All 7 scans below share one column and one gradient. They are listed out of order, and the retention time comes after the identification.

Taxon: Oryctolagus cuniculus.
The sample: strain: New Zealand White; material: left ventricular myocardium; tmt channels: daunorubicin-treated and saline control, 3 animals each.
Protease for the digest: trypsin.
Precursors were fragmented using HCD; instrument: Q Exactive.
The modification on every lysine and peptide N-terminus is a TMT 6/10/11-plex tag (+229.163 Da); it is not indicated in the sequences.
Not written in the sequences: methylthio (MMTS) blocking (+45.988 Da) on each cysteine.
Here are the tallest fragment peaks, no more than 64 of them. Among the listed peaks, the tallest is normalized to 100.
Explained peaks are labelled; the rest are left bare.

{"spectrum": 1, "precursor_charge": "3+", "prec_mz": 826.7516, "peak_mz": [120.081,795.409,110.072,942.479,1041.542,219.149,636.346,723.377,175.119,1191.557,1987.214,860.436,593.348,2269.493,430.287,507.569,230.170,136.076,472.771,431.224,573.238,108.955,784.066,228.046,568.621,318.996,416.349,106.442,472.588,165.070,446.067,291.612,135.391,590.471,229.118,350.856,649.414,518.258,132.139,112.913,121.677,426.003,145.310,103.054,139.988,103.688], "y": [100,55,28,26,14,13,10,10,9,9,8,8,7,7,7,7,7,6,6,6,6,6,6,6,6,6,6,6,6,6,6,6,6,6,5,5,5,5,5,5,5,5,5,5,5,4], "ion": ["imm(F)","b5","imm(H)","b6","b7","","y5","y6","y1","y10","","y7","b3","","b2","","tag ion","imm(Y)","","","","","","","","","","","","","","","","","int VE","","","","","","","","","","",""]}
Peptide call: SIYSDFVFVEAMHSQGYIR
Assignment confidence: 99%
RT: 236.5 min

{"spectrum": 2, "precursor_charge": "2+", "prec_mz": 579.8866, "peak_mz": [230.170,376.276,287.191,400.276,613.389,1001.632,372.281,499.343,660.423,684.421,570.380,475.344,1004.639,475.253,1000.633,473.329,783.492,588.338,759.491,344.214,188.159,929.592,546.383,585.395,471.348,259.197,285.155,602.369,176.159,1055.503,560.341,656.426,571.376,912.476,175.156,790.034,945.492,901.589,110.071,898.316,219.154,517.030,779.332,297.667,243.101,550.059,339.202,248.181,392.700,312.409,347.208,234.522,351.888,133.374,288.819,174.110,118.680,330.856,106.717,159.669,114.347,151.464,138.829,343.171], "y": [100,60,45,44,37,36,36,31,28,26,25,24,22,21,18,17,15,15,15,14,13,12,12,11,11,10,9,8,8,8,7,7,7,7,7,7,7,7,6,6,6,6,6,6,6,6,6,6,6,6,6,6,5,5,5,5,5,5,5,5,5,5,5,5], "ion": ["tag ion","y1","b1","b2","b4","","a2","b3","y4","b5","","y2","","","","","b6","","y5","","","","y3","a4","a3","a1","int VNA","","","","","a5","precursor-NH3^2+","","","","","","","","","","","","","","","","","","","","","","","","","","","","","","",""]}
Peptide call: GIVNAVK
Assignment confidence: 99%
RT: 129.8 min

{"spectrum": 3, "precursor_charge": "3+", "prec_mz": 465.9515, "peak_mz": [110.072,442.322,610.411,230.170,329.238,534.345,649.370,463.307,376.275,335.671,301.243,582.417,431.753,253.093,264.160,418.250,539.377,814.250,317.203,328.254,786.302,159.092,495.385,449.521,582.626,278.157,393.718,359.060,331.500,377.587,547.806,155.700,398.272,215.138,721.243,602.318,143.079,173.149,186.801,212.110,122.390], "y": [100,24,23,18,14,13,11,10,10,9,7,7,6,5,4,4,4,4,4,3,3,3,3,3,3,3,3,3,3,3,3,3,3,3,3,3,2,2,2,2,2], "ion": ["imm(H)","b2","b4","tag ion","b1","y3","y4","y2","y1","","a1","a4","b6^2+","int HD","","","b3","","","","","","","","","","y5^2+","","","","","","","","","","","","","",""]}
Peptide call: VLPAHDASK
Assignment confidence: 99%
RT: 103.6 min

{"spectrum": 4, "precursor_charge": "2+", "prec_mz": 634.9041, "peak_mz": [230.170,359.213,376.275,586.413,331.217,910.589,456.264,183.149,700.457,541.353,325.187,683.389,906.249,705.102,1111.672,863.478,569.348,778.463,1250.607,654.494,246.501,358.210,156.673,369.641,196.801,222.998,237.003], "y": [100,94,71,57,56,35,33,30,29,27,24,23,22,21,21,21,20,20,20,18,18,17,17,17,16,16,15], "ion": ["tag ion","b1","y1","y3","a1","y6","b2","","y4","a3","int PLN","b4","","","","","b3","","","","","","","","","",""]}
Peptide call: EPLNPIK
Assignment confidence: 95%
RT: 140.3 min

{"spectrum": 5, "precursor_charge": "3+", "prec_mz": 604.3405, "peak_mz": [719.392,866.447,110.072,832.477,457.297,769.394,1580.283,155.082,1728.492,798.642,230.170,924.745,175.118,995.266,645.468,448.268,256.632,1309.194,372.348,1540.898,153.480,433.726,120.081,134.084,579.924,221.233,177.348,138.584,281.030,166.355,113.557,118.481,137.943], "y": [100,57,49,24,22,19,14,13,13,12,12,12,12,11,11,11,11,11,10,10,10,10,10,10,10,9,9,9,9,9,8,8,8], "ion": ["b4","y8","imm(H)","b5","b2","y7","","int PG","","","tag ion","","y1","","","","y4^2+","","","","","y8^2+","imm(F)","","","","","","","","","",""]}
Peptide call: LNFDLLPGLSHEAR
Assignment confidence: 99%
RT: 219.3 min

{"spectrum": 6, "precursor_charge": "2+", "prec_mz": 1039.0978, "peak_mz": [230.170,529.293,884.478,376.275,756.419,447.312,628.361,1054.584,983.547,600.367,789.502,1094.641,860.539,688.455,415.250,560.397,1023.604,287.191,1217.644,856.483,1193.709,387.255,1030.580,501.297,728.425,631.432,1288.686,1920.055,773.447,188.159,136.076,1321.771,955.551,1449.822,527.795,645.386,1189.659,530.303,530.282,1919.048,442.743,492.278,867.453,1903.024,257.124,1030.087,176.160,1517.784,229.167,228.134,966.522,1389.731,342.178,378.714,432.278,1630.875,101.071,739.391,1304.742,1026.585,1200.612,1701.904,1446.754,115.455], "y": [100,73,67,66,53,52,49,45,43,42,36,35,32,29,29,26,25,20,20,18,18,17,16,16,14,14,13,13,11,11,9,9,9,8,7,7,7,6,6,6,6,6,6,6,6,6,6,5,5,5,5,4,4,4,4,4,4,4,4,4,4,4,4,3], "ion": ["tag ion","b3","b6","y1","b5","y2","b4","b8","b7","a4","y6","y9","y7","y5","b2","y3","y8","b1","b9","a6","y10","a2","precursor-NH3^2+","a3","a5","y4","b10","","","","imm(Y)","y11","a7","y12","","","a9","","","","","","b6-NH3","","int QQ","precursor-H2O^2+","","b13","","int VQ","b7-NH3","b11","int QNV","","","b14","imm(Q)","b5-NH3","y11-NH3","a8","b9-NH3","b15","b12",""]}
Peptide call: GQNVQQVAYATGALAK
Assignment confidence: 99%
RT: 166.5 min

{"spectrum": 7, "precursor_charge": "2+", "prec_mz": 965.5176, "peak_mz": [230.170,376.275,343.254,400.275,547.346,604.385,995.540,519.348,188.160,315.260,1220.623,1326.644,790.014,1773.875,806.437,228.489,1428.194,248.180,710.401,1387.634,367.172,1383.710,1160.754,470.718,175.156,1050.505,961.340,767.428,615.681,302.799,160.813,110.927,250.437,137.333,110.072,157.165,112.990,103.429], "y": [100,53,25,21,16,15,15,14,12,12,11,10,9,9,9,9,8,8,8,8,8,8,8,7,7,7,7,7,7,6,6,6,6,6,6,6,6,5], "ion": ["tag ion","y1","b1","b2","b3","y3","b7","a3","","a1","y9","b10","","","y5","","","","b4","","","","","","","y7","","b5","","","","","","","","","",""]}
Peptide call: LGFYGLDESDLDK
Assignment confidence: 99%
RT: 206.9 min